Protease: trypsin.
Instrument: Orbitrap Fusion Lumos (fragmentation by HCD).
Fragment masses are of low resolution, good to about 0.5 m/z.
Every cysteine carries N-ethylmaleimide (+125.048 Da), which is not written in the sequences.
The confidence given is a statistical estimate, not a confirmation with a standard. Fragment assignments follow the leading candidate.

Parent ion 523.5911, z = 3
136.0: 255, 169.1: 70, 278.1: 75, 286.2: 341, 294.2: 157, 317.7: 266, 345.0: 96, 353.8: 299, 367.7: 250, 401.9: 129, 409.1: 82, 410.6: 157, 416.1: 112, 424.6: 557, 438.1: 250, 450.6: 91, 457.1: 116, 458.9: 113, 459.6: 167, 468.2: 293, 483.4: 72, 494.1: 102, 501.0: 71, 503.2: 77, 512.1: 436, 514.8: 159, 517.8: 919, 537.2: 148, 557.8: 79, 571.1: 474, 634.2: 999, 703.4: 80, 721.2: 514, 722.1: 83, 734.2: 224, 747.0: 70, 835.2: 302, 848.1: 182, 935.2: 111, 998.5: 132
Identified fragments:
y3	438.1
y4	537.2
y5	634.2
y5^2	317.7
y6	721.2
y7	835.2
y8	998.5
b3	457.1
b4	571.1
b4^2	286.2
b5	734.2
b5^2	367.7
b6	848.1
b6^2	424.6
b7	935.2
b7^2	468.2
b8^3	345.0
y7-H2O^2	409.1
b6-NH3^2 or b6-H2O^2	416.1
b7-NH3^2 or b7-H2O^2	459.6
precursor-H2O^3	517.8
Imm-Y	136.0
y6 isotope	722.1
Candidate peptides:
- RHYNYNSPVYQK | near certain
Formula: C71H101N21O20 | Precursor mass error: -1.1 ppm | Share of listed intensity explained: 75% | Backbone bonds with an ion: 7 of 11